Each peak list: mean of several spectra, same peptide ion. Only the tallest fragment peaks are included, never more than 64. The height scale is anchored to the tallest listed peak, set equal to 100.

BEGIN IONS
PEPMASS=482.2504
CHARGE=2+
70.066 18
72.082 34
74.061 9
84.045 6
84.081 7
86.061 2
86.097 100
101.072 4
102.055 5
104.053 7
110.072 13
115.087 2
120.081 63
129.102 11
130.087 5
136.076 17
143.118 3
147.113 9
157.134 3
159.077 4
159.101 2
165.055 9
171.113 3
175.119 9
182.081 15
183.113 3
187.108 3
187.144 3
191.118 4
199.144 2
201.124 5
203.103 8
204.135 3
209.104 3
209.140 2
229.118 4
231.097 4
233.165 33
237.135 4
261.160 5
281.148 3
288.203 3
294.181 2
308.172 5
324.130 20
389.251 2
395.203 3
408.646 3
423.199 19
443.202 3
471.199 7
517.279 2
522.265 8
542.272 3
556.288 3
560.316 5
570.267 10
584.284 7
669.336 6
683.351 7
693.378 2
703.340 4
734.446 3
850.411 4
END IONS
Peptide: LFDAHVVY (99%)
Modifications: none | Calculated monoisotopic mass: 962.4862 Da | Explained intensity: 64% | Species: Escherichia coli | Order not shown by the fragments: D3-A4
Fragment ions: {"Imm-L/I": 86.097, "Imm-F": 120.081, "Imm-V": 72.082, "a2": 233.165, "int DAH": 324.130, "int DAHV": 423.199, "Imm-Y": 136.076, "y1": 182.081, "Imm-H": 110.072, "b5": 584.284, "b6": 683.351, "int FDAH": 471.199, "b2": 261.160, "int AHV": 308.172, "int HV": 237.135, "y6": 703.340, "y7": 850.411, "int AH": 209.104, "a5": 556.288, "y2": 281.148, "int VV": 199.144, "y4": 517.279, "int HV-CO": 209.140}

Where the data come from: The sample was obtained from Escherichia coli. Ion dissociation was performed by HCD.